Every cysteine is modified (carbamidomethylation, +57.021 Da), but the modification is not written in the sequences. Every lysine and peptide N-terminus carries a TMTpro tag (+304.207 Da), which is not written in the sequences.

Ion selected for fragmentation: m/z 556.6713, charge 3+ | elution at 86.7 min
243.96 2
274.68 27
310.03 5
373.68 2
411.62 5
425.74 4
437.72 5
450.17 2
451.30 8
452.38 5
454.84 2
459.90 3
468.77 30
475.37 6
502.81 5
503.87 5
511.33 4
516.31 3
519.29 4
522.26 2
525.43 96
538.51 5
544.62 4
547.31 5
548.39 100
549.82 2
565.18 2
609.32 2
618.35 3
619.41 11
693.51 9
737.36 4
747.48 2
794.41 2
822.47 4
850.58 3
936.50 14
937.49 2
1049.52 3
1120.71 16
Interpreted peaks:
451.30,y1 +K
548.39,y2 +P
274.68,y2++
619.41,y3 +A
693.51,b3 +FLQ
822.47,b4 +E
936.50,b5 +N
468.77,b5++
1049.52,b6 +L
525.43,b6++
1120.71,b7 +A
547.31,b2-H2O
459.90,b5-H2O++
516.31,b6-H2O++
937.49,b5 iso1
Ranking:
#1 FLQENLAPK (high)
Formula: C65[13C]14H128N14[15N]4O20 | Mass error: +1.0 ppm | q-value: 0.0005 | Protein match: Isovaleryl-CoA dehydrogenase, mitochondrial (Ivd, Q9JHI5) | Position in protein: 57-65 | Precursor neutral mass: 1666.992 Da | Order taken from the database: F1-Q3

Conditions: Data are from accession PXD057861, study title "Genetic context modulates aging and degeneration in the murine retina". Taxon: Mus musculus. Experimental condition: material: retina; mixed conditions: nine mouse strains at 4, 12 and 18 months, both sexes, plus pooled carrier channel. Digestion of the proteins employed trypsin. Data were collected with CID fragmentation on Orbitrap Eclipse. The fragment scans are low resolution (about ±0.5 m/z).